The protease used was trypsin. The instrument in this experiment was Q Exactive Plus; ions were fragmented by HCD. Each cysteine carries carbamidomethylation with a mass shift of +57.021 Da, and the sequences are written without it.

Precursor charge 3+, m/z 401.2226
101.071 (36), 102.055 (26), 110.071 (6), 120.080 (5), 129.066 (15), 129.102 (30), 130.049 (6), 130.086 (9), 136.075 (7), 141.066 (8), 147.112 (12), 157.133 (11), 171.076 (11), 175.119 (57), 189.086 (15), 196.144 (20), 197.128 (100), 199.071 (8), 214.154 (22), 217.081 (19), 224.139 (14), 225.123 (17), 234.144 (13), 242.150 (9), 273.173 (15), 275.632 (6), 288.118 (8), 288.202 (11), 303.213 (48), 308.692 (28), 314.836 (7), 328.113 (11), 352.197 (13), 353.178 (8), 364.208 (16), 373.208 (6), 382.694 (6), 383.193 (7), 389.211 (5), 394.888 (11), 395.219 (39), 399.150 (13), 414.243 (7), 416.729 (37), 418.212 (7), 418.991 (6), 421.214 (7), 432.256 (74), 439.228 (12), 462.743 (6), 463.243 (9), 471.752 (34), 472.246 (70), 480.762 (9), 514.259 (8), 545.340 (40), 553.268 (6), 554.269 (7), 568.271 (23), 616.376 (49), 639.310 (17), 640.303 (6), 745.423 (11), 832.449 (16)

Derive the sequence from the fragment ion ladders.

Charge 3+ and m/z 401.2226 put the neutral mass of the precursor at 1200.646 Da.

y ions: C-terminus first, starting mass water plus a proton (19.018):
y1 175.119: +156.101 = R
y2 303.213: +128.094 = K
y3 432.256: +129.043 = E
y4 545.340: +113.084 = L/I
y5 616.376: +71.036 = A
y6 745.423: +129.047 = E
y7 832.449: +87.026 = S
From: last y ion; to: whole peptide (MH+); difference: 369.20 = a gap that this step does not resolve

Sequence with mass gaps: <369.20>SEALEKR. Any L could be I.

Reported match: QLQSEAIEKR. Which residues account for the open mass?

QLQ weighs 369.201, for the gap of 369.20.
The whole peptide comes to 1200.646 Da, against 1200.646 measured.

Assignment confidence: 0.99
Fragment ions: 432.256 y3, 472.246 y8-17^2, 175.119 y1, 616.376 y5, 303.213 y2, 545.340 y4, 395.219 p-18^3, 416.729 y7^2, 101.071 a1, 471.752 y8-18^2, 308.692 y5^2, 102.055 E immonium, 568.271 b5-18, 214.154 a2, 217.081 int. SE, 639.310 b6-18, 225.123 b2-17, 832.449 y7, 364.208 y6-18^2, 189.086 int. SE-28, 273.173 y4^2, 224.139 b2-18, 352.197 b3-18, 439.228 b4-18, 745.423 y6, 242.150 b2, 480.762 y8^2, 353.178 b3-17, 199.071 int. SE-18, 288.118 int. SEA, 414.243 y3-18